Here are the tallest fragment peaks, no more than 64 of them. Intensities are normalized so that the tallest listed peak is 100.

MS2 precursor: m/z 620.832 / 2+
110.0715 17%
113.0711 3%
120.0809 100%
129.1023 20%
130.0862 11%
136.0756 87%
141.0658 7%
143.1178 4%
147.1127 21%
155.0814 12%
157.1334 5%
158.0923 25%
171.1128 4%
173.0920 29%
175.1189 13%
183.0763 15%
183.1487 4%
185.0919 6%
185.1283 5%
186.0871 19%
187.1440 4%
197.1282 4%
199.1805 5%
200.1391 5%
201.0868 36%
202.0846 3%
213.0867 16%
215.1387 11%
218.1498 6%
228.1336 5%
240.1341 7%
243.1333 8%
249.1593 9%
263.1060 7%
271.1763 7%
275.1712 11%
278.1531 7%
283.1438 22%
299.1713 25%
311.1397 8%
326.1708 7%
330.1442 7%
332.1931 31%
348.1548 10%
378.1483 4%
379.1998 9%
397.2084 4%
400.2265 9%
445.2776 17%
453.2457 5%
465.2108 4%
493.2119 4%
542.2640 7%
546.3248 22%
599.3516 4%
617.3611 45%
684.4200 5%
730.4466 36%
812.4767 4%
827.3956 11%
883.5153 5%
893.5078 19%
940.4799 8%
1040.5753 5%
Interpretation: EAFYLATLGGAK
P(correct): 99%
Molecular formula: C58H89N13O17; Matched intensity: 73%; Species: Spodoptera frugiperda; Measured neutral mass: 1239.649 Da
Fragment assignments:
y1 147.1127
y2 218.1498
y3 275.1712
y4 332.1931
y5 445.2776
y6 546.3248
y7 617.3611
y8 730.4466
y9 893.5078
y10 1040.5753
b2 201.0868
b3 348.1548
y1-H2O 129.1023
y1-NH3 130.0862
y2-H2O 200.1391
y7-H2O 599.3516
b2-H2O 183.0763
b3-H2O 330.1442
b4-H2O 493.2119
a2 173.0920
int LG-CO 143.1178
int LA-CO 157.1334
int LG 171.1128
int LA 185.1283
int GGA 186.0871
int TL-CO 187.1440
int TL-H2O 197.1282
int TL 215.1387
int LGG 228.1336
int FY-CO 283.1438
int LGGA 299.1713
int FY 311.1397
immonium F 120.0809
immonium Y 136.0756

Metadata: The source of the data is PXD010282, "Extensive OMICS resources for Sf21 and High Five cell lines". Organisms in this study: Spodoptera frugiperda and Trichoplusia ni. Digestion protease: trypsin. Processing: isotope clusters collapsed and converted to charge 1; other peaks left as measured.